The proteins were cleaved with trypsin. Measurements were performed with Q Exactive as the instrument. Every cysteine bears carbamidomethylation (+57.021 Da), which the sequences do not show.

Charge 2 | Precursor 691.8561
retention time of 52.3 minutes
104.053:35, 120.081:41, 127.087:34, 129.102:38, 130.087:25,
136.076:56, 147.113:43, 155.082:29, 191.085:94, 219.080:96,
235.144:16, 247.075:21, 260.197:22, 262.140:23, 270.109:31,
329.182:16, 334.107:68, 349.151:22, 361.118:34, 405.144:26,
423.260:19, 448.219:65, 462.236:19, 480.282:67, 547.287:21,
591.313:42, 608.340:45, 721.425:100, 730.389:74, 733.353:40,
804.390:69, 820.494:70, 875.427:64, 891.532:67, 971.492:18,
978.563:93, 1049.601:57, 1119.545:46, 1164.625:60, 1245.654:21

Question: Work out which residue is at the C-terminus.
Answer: Residue: lysine (K).

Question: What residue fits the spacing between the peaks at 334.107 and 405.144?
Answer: The gap equals 71.037 and corresponds to alanine (A), which has a residue mass of 71.037.

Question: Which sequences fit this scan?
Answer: M[Oxidation]ADASAVIQGYIK
Match probability: 99%
Next best: none

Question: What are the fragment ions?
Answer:
  104.053 imm. M
  129.102 y(1)-H2O
  130.087 y(1)-NH3
  136.076 imm. Y
  147.113 y(1)
  155.082 b(2)-CH4SO
  191.085 a(2)
  219.080 b(2)
  260.197 y(2)
  270.109 b(3)-CH4SO
  329.182 int(ASAV)
  334.107 b(3)
  349.151 int(QGY)
  405.144 b(4)
  423.260 y(3)
  462.236 int(IQGY)
  480.282 y(4)
  591.313 y(5)-NH3
  608.340 y(5)
  721.425 y(6)
  820.494 y(7)
  891.532 y(8)
  978.563 y(9)
  1049.601 y(10)
  1164.625 y(11)